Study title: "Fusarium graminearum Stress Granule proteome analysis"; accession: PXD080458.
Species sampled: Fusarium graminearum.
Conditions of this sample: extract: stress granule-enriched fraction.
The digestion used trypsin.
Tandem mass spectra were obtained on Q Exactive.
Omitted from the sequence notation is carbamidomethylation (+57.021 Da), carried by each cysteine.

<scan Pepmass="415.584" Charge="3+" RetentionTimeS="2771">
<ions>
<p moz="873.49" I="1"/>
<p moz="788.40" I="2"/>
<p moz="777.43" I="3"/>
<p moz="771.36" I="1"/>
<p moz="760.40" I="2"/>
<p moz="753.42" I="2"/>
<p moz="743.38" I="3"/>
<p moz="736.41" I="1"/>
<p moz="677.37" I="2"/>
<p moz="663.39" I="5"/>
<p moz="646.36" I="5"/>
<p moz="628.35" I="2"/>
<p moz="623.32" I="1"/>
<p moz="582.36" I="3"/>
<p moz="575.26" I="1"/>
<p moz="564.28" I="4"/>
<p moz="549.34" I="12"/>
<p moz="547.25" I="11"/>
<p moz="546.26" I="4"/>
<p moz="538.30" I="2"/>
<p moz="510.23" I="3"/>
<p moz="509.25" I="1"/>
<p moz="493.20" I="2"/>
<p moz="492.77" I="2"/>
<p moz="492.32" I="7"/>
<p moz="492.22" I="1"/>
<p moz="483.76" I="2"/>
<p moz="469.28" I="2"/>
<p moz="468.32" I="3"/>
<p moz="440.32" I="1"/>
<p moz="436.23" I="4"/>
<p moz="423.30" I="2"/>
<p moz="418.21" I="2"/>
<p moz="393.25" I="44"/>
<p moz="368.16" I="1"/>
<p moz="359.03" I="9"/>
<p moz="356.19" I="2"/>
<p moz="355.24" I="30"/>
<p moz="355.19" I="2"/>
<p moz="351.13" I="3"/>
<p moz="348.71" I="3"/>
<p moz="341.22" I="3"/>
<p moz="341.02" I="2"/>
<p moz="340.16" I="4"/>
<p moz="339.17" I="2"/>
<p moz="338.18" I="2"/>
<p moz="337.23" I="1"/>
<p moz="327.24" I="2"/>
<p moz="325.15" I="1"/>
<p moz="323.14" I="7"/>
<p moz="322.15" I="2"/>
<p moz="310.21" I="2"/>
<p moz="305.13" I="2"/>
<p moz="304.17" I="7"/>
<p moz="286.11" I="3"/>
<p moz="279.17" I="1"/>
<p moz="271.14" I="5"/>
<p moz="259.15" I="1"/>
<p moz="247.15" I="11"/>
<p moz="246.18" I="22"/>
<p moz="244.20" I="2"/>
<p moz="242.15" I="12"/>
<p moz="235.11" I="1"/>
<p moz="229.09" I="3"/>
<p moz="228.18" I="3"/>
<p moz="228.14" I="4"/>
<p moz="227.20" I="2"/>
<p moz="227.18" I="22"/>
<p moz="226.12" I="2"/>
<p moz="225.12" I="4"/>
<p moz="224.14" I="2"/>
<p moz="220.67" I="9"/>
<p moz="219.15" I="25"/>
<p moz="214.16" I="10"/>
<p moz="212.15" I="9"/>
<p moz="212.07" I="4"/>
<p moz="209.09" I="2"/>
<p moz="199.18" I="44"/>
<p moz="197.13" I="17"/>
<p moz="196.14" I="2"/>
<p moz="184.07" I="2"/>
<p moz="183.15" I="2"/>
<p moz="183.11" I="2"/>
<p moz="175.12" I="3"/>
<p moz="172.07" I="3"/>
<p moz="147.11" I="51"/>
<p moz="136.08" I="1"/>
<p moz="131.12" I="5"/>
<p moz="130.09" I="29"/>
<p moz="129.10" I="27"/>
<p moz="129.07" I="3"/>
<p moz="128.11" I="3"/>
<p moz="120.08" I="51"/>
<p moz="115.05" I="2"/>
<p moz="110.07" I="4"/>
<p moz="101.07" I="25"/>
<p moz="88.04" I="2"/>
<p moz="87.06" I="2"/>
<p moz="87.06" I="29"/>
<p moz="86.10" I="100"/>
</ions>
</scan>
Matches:
  LLQINNGVFVK (confident)
Elemental formula: C58H97N15O15
Bonds covered: 9 of 10
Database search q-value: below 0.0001
Neutral mass: 1243.730 Da
Fragment annotation:
  86.10 L/I immonium
  87.06 N immonium
  101.07 Q immonium
  120.08 F immonium
  129.10 y1-H2O+
  130.09 y1-NH3+
  147.11 y1+
  172.07 int(NG)
  197.13 y3++
  199.18 a2+
  214.16 int(LQ-CO)
  219.15 int(VF-CO)
  227.18 b2+
  228.14 int(IN)
  229.09 int(NN)
  242.15 int(LQ)
  246.18 y2+
  247.15 int(VF)
  271.14 int(NGV)
  286.11 int(NNG)
  304.17 int(GVF)
  327.24 a3+
  337.23 b3-H2O+
  355.24 b3+
  356.19 int(QIN)
  393.25 y3+
  418.21 int(NGVF)
  440.32 a4+
  468.32 b4+
  469.28 int(LQIN)
  492.32 y4+
  549.34 y5+
  582.36 b5+
  646.36 y6-NH3+
  663.39 y6+
  753.42 b7+
  760.40 y7-NH3+
  777.43 y7+
  873.49 y8-NH3+